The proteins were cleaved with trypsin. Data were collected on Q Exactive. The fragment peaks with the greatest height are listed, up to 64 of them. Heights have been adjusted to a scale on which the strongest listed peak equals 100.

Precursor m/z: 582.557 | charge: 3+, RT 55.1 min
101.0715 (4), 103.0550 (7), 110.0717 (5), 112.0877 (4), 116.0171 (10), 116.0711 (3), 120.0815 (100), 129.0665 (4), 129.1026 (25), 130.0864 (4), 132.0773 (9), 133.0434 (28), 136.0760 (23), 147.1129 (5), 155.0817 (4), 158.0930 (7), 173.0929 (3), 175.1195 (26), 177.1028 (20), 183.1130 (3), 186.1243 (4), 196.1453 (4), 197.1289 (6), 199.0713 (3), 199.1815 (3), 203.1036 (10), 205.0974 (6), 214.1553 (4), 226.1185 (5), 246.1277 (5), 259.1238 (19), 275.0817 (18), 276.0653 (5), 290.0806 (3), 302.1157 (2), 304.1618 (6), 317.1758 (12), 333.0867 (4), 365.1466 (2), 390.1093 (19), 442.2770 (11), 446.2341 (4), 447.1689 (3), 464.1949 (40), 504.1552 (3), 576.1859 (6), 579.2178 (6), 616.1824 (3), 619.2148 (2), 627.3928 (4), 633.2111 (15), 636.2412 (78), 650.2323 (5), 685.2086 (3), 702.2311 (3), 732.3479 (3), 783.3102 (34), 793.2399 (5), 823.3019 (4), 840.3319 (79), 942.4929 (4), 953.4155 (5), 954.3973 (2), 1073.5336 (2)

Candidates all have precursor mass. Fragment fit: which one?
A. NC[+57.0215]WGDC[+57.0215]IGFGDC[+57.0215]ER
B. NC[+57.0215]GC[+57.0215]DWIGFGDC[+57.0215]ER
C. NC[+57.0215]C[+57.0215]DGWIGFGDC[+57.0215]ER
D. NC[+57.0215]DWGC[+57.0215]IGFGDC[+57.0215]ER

NC[+57.0215]DWGC[+57.0215]IGFGDC[+57.0215]ER, labeled D. b and y ions that find a matching peak: 11 for A, 10 for B, 10 for C and 13 for D.

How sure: 99%
Fragment ions: 112.0877 [imm R-NH3], 120.0815 [imm F], 133.0434 [imm C(cam)], 158.0930 [y1-NH3], 175.1195 [y1], 177.1028 [GF-CO internal], 205.0974 [GF internal], 275.0817 [b2], 276.0653 [C[+57.0215]D internal], 290.0806 [C[+57.0215]E internal], 302.1157 [DW internal], 304.1618 [y2], 333.0867 [GDC[+57.0215] internal], 390.1093 [b3], 447.1689 [y3-NH3], 464.1949 [y3], 576.1859 [b4], 579.2178 [y4], 616.1824 [b5-NH3], 619.2148 [y5-NH3], 633.2111 [b5], 636.2412 [y5], 783.3102 [y6], 793.2399 [b6], 823.3019 [y7-NH3], 840.3319 [y7], 953.4155 [y8]